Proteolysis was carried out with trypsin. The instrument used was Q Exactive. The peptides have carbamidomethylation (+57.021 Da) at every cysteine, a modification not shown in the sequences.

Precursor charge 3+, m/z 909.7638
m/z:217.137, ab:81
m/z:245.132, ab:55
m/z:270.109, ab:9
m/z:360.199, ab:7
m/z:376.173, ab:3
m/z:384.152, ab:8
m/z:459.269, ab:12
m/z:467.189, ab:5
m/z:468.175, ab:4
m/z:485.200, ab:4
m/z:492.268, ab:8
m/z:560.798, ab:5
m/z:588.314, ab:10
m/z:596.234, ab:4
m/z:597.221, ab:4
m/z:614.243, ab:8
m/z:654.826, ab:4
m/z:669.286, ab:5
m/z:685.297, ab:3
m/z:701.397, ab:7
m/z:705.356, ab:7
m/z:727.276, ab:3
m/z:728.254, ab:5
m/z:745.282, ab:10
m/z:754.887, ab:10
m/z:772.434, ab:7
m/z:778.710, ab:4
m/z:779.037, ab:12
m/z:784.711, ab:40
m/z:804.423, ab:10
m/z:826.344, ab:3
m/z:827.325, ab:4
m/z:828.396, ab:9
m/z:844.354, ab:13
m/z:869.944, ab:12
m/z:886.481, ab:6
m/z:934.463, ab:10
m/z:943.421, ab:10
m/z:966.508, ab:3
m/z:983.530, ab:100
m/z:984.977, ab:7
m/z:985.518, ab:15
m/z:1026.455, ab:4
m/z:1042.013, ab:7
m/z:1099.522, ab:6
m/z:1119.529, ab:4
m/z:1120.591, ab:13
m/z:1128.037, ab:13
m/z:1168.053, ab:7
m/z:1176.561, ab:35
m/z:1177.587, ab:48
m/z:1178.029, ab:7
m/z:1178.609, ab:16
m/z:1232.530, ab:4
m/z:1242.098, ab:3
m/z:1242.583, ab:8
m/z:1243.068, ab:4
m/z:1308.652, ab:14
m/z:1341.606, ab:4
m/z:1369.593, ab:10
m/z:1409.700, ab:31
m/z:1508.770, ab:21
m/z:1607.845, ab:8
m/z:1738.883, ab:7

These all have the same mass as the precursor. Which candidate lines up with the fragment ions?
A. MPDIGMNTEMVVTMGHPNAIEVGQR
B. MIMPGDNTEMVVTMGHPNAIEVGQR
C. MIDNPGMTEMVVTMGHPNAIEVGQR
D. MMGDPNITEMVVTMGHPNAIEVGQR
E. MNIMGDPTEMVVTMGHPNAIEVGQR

Answer: B, MIMPGDNTEMVVTMGHPNAIEVGQR. How many b and y ions does each candidate match? 24 for A, 27 for B, 25 for C, 23 for D and 24 for E.

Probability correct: 0.99
Annotation: 983.530 -> y9, 217.137 -> a2, 245.132 -> b2, 784.711 -> y22^3, 1176.561 -> y22^2, 1409.700 -> y13, 1508.770 -> y14, 1308.652 -> y12, 1120.591 -> y10, 1128.037 -> y21^2, 869.944 -> y16^2, 459.269 -> y4, 754.887 -> y14^2, 804.423 -> y15^2, 934.463 -> y17^2, 588.314 -> y5, 270.109 -> internal PGD, 828.396 -> y23^3, 614.243 -> internal PGDNTE, 384.152 -> internal PGDN, 1607.845 -> y15, 492.268 -> y9^2, 1168.053 -> y22-17^2, 1738.883 -> y16, 360.199 -> y3, 1042.013 -> y19^2, 705.356 -> y13^2, 772.434 -> y7, 701.397 -> y6, 886.481 -> y8, 1099.522 -> y20^2, 560.798 -> y10^2, 485.200 -> internal PGDNT, 1119.529 -> y21-17^2, 654.826 -> y12^2, 376.173 -> b3, 966.508 -> y9-17